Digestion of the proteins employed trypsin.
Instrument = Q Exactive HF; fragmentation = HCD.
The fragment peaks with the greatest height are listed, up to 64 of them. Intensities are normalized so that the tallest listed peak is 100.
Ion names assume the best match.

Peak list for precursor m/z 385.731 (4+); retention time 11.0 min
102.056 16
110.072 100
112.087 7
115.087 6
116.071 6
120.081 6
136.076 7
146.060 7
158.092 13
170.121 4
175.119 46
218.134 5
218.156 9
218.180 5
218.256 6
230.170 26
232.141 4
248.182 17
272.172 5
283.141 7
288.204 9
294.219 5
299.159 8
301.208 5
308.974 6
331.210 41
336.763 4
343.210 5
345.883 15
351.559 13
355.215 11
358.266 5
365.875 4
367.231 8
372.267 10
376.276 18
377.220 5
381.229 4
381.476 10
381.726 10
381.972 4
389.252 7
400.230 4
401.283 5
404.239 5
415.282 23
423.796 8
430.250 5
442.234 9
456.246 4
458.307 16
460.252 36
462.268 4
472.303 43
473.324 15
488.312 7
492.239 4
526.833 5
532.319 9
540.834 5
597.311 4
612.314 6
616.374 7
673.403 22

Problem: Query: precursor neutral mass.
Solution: Taking the proton mass 1.00728 off the m/z and then multiplying by 4 gives 1538.895 Da.

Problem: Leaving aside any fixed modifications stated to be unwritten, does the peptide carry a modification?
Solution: Yes - a TMT 6/10/11-plex tag on the N-terminus and a TMT 6/10/11-plex tag on K1.

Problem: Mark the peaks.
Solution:
imm E 102.06
imm H 110.07
imm R-NH3 112.09
y1-NH3 158.09
y1 175.12
cleaved tag 230.17
b1^2+ 294.22
y5^2+ 299.16
y3 331.21
parent-H2O^4+ 381.23
parent-NH3^4+ 381.48
parent-NH3^4+ M+1 381.73
b3^2+ 415.28
y4 460.25
b4^2+ 472.30
b5-NH3^2+ 532.32
b5^2+ 540.83
y5 597.31

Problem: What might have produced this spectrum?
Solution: (tmt)-K(tmt)IENHEGVR
ID confidence: 99%

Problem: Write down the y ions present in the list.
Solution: y1, y3, y4 and y5.

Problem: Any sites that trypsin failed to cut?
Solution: Count: 1. Location: after K1.

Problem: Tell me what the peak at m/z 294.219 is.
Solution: Ion b1^2+ is the peak at m/z 294.219: the first residue (K), charge 2+.

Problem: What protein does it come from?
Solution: Pyruvate kinase PKM (Pkm, P11980), residues 270 to 278; number of other genes with the same peptide: 3.